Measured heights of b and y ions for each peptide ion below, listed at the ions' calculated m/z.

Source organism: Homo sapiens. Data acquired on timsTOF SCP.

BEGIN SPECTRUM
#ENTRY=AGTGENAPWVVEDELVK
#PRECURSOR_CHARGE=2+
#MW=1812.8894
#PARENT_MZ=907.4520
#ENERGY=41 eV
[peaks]
359.265 = 0.73 "y3"
416.178 = 1.00 "b5"
488.308 = 0.85 "y4"
530.221 = 0.94 "b6"
601.258 = 0.65 "b7"
603.335 = 0.50 "y5"
698.310 = 0.46 "b8"
732.377 = 0.26 "y6"
831.446 = 0.66 "y7"
930.514 = 0.64 "y8"
1082.526 = 0.33 "b11"
1213.646 = 0.07 "y10"
END SPECTRUM

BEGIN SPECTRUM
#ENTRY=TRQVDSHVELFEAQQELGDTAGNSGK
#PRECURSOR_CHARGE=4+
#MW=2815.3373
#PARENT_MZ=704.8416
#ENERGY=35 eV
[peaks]
412.704 = 0.50 "b7²⁺"
526.760 = 1.00 "b9²⁺"
533.268 = 0.16 "y6"
656.836 = 0.35 "b11²⁺"
687.342 = 0.48 "b6"
749.342 = 0.11 "y8"
756.876 = 0.77 "b13²⁺"
806.364 = 0.42 "y9"
919.448 = 0.43 "y10"
923.469 = 0.23 "b8"
1176.549 = 0.48 "y12"
END SPECTRUM

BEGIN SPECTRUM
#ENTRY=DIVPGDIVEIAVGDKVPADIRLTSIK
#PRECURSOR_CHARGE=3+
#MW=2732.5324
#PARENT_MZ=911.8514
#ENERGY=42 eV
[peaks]
229.118 = 0.61 "b2"
328.187 = 0.57 "b3"
415.777 = 1.00 "y7²⁺"
448.277 = 0.72 "y4"
482.261 = 0.39 "b5"
710.372 = 0.67 "b7"
830.546 = 0.69 "y7"
952.504 = 0.55 "b19²⁺"
1113.663 = 0.24 "y10"
1203.684 = 0.37 "y23²⁺"
END SPECTRUM

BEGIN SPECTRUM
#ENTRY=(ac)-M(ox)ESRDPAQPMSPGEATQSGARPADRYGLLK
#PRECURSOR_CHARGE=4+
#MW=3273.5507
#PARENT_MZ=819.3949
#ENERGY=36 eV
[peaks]
387.658 = 0.66 "b6²⁺"
423.177 = 1.00 "b7²⁺"
487.206 = 0.71 "b8²⁺"
535.732 = 0.85 "b9²⁺"
562.229 = 0.77 "b4"
677.256 = 0.34 "b5"
749.467 = 0.43 "y6"
816.944 = 0.61 "y15²⁺"
845.346 = 0.39 "b7"
973.404 = 0.51 "b8"
994.021 = 0.82 "y19²⁺"
1037.537 = 0.61 "y20²⁺"
1151.584 = 0.43 "y22²⁺"
END SPECTRUM

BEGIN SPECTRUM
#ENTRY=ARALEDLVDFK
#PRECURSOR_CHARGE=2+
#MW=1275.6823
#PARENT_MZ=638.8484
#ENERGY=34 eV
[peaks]
294.181 = 0.79 "y2"
409.208 = 0.23 "y3"
412.267 = 0.08 "b4"
508.277 = 0.27 "y4"
541.309 = 0.39 "b5"
621.361 = 0.40 "y5"
656.336 = 1.00 "b6"
769.420 = 0.68 "b7"
868.489 = 0.50 "b8"
983.516 = 0.52 "b9"
1049.551 = 0.30 "y9"
1130.584 = 0.34 "b10"
END SPECTRUM

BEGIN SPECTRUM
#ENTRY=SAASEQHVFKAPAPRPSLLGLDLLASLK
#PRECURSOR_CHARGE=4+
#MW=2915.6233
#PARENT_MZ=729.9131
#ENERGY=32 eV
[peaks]
405.691 = 0.47 "b8²⁺"
418.266 = 0.62 "y4"
578.791 = 1.00 "b11²⁺"
644.434 = 0.42 "y6"
711.306 = 0.38 "b7"
759.461 = 0.53 "y7"
810.374 = 0.47 "b8"
881.035 = 0.61 "y17²⁺"
957.442 = 0.31 "b9"
994.539 = 0.46 "b19²⁺"
END SPECTRUM

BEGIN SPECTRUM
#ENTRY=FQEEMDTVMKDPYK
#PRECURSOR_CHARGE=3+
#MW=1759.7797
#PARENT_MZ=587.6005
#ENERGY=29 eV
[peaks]
276.134 = 0.83 "b2"
405.177 = 0.28 "b3"
407.229 = 0.75 "y3"
522.256 = 0.67 "y4"
650.351 = 0.24 "y5"
677.786 = 1.00 "b11²⁺"
678.812 = 0.72 "y11²⁺"
743.334 = 0.63 "y12²⁺"
780.287 = 0.33 "b6"
781.391 = 0.63 "y6"
981.507 = 0.18 "y8"
END SPECTRUM

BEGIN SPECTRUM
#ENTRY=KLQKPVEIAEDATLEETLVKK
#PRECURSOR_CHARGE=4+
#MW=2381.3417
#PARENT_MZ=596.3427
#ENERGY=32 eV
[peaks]
242.186 = 0.28 "b2"
275.208 = 0.31 "y2"
370.245 = 0.49 "b3"
374.276 = 0.51 "y3"
423.750 = 0.04 "y7²⁺"
480.292 = 0.74 "y8²⁺"
487.360 = 0.43 "y4"
498.340 = 0.25 "b4"
504.316 = 0.48 "b9²⁺"
530.816 = 0.43 "y9²⁺"
568.837 = 0.64 "b10²⁺"
588.408 = 0.78 "y5"
623.848 = 0.66 "y11²⁺"
626.351 = 1.00 "b11²⁺"
661.869 = 0.37 "b12²⁺"
688.369 = 0.17 "y12²⁺"
694.461 = 0.20 "b6"
712.393 = 0.57 "b13²⁺"
717.451 = 0.20 "y6"
723.888 = 0.50 "y13²⁺"
768.935 = 0.47 "b14²⁺"
823.504 = 0.49 "b7"
846.493 = 0.37 "y7"
936.588 = 0.27 "b8"
948.502 = 0.71 "b17²⁺"
959.577 = 0.38 "y8"
1060.625 = 0.12 "y9"
1131.662 = 0.29 "y10"
END SPECTRUM

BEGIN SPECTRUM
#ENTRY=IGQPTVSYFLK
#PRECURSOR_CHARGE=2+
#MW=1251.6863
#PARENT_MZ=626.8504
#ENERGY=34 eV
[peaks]
299.171 = 1.00 "b3"
396.224 = 0.76 "b4"
407.265 = 0.75 "y3"
570.329 = 0.45 "y4"
657.361 = 0.56 "y5"
683.372 = 0.81 "b7"
756.429 = 0.36 "y6"
846.436 = 0.66 "b8"
857.477 = 0.95 "y7"
954.529 = 0.87 "y8"
993.504 = 0.42 "b9"
1082.588 = 0.81 "y9"
1139.609 = 0.08 "y10"
END SPECTRUM

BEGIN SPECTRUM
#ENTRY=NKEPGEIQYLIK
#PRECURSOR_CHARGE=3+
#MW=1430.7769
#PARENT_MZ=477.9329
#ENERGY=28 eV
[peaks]
372.188 = 0.63 "b3"
526.262 = 1.00 "b5"
595.327 = 0.43 "y10²⁺"
655.305 = 0.32 "b6"
664.403 = 0.60 "y5"
768.389 = 0.98 "b7"
777.487 = 0.95 "y6"
END SPECTRUM